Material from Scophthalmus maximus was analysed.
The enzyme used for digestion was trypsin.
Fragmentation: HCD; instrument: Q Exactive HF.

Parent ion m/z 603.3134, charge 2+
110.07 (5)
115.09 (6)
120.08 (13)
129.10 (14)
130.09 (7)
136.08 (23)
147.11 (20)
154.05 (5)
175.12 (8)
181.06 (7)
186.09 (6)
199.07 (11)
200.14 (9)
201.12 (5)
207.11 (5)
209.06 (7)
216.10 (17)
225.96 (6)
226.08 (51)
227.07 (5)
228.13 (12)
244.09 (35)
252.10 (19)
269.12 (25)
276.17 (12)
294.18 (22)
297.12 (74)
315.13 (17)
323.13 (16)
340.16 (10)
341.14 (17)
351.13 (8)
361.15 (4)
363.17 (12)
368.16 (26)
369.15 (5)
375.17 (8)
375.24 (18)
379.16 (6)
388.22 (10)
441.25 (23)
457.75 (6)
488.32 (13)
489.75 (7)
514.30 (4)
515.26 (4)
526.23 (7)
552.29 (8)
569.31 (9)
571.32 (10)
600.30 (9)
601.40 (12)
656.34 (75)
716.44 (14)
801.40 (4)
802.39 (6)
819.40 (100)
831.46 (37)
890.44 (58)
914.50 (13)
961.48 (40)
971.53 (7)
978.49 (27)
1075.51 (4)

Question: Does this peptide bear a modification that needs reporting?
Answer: Yes, it bears oxidation on M4.

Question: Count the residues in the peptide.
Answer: Number of residues: 11.

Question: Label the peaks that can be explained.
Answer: 175.12 y1+, 276.17 y2+, 375.24 y3+, 488.32 y4+, 601.40 y5+, 716.44 y6+, 831.46 y7+, 978.49 y8+, 489.75 y8++, 228.13 b3+, 375.17 b4+, 914.50 y8-CH4SO+, 961.48 y8-NH3+, 457.75 y8-CH4SO++, 200.14 a3+

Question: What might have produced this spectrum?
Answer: GGIM[+15.9949]DDLIVTR, 99%
Further peaks fit a co-eluting peptide: ENAAYSQFFK, charge 2, m/z 602.79; its peaks: 147.11 y1+, 244.09 b2+, 294.18 y2+, 315.13 b3+, 441.25 y3+, 569.31 y4+, 656.34 y5+, 819.40 y6+, 890.44 y7+